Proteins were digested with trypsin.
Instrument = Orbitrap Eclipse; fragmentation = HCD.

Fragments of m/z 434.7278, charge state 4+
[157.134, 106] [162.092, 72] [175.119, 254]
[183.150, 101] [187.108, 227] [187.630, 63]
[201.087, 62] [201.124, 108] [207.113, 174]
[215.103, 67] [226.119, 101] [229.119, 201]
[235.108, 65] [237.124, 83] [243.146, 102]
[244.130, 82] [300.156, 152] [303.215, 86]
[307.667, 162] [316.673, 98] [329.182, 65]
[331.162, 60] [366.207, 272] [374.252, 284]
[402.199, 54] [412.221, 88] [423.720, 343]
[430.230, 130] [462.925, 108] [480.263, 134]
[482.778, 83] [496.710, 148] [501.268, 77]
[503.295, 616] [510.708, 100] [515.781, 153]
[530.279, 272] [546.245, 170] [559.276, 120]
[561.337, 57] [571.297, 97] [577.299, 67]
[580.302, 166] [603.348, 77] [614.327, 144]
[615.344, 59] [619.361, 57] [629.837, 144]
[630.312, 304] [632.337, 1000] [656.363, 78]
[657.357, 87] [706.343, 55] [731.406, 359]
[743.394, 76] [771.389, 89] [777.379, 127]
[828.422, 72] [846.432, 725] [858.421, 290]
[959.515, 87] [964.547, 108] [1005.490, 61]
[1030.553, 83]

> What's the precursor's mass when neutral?
(m/z − 1.00728) × 4 = 1734.882 Da.

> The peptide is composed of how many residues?
15 residues long.

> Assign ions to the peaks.
y1 at 175.119 | y2 at 303.215 | y3 at 374.252 | y3++ at 187.630 | y4 at 503.295 | y5 at 632.337 | y5++ at 316.673 | y6 at 731.406 | y6++ at 366.207 | y7 at 846.432 | y7++ at 423.720 | y8 at 959.515 | y8++ at 480.263 | y9 at 1030.553 | y9++ at 515.781 | y10++ at 580.302 | y11++ at 629.837 | y12+++ at 462.925 | y13+++ at 501.268 | y14+++ at 530.279 | b2 at 235.108 | b5 at 577.299 | b6 at 706.343 | b7 at 777.379 | b9 at 1005.490 | y4-H2O++ at 243.146 | y5-H2O at 614.327 | y5-H2O++ at 307.667 | y7-H2O at 828.422 | y10-H2O++ at 571.297 | a2 at 207.113 | internal DV-CO at 187.108 | internal EA at 201.087 | internal VE-CO at 201.124 | internal DV at 215.103 | internal VE at 229.119 | internal DK at 244.130 | internal VEA at 300.156 | internal EAK at 329.182 | internal SDK at 331.162 | internal SDKV at 430.230

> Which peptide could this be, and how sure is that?
FSDKVEAIDVEEAKR
Confidence: 99%

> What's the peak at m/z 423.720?
Peak m/z 423.720 -> y7++: the last 7 residues (DVEEAKR), charge 2+.